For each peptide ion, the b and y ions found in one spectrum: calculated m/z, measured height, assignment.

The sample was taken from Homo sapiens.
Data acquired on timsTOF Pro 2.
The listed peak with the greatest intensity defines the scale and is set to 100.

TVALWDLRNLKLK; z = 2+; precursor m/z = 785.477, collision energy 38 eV
260.197 100 y2
272.160 93 b3
571.324 53 b5
686.351 53 b6
884.604 49 y7
955.536 49 b8
999.631 44 y8
1069.579 67 b9
1182.663 68 b10
1185.710 22 y9
1298.794 46 y10
1310.758 29 b11
1369.831 37 y11

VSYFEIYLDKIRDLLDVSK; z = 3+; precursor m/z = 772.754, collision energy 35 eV
333.213 58 y3
350.171 37 b3
473.272 77 y8²⁺
497.239 30 b4
561.324 67 y5
626.282 46 b5
651.375 67 y11²⁺
739.366 31 b6
789.435 50 y7
789.448 58 y13²⁺
845.991 83 y14²⁺
910.512 100 y15²⁺
984.046 62 y16²⁺
992.525 43 b16²⁺
1065.578 64 y17²⁺
1109.094 79 y18²⁺
1414.826 35 y12

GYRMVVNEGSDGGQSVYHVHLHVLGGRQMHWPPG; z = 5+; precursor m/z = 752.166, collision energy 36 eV
270.145 100 y3
377.193 71 b3
456.224 79 y4
561.767 25 y10²⁺
593.283 51 y5
607.302 82 b5
706.370 64 b6
769.339 28 b15²⁺
820.413 35 b7
861.444 44 y15²⁺
900.404 13 b17²⁺
949.456 31 b8
979.508 71 y17²⁺
1008.483 49 y8
1061.039 45 y18²⁺
1093.510 28 b10
1122.526 16 y10
1261.603 45 b23²⁺
1265.558 31 b12
1275.140 46 y23²⁺
1471.738 30 y13

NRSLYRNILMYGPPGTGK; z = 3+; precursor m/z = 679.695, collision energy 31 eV
565.825 100 b9²⁺
712.877 98 b11²⁺
741.388 88 b12²⁺
776.394 91 y8
789.914 80 b13²⁺
790.432 87 b6
945.986 100 b17²⁺

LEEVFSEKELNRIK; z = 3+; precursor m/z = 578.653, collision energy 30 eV
243.134 25 b2
372.177 17 b3
386.737 27 y6²⁺
416.298 17 y3
450.785 13 y7²⁺
471.245 16 b4
530.341 21 y4
558.822 29 y9²⁺
632.356 34 y10²⁺
643.425 11 y5
659.830 21 b11²⁺
681.891 37 y11²⁺
705.345 10 b6
746.412 100 y12²⁺
772.468 37 y6
794.422 12 b13²⁺
810.933 67 y13²⁺
900.562 13 y7
1029.605 25 y8
1091.526 19 b9
1116.637 11 y9
1263.706 17 y10
1474.754 5 b12

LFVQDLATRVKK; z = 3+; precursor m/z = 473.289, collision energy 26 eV
261.160 40 b2
374.276 25 y3
465.790 39 y8²⁺
488.287 13 b4
529.819 100 y9²⁺
530.377 20 y4
579.354 94 y10²⁺
603.314 29 b5
631.425 32 y5
652.888 99 y11²⁺
702.462 29 y6
815.546 38 y7
930.573 24 y8
1058.632 33 y9

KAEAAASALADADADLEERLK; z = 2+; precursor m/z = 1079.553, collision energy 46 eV
787.467 79 y6
973.531 87 y8
1070.548 100 b12
1159.595 63 y10
1371.639 78 b15

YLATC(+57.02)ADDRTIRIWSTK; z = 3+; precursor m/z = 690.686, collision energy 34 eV
277.155 44 b2
449.239 7 b4
580.849 22 y9²⁺
638.362 22 y10²⁺
695.875 40 y11²⁺
718.851 51 b12²⁺
731.394 49 y12²⁺
811.409 51 y13²⁺
861.933 38 y14²⁺
868.433 52 b14²⁺
897.452 100 y15²⁺
911.949 35 b15²⁺
953.994 61 y16²⁺
962.473 64 b16²⁺
1004.589 22 y8

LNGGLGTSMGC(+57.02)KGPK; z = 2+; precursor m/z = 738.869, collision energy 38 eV
285.156 78 b3
455.261 71 b5
589.313 67 y5
646.334 100 y6
777.375 48 y7
864.407 48 y8
965.454 58 y9
1022.476 44 y10
1135.560 23 y11
1176.550 37 b12
1192.581 48 y12
1249.603 38 y13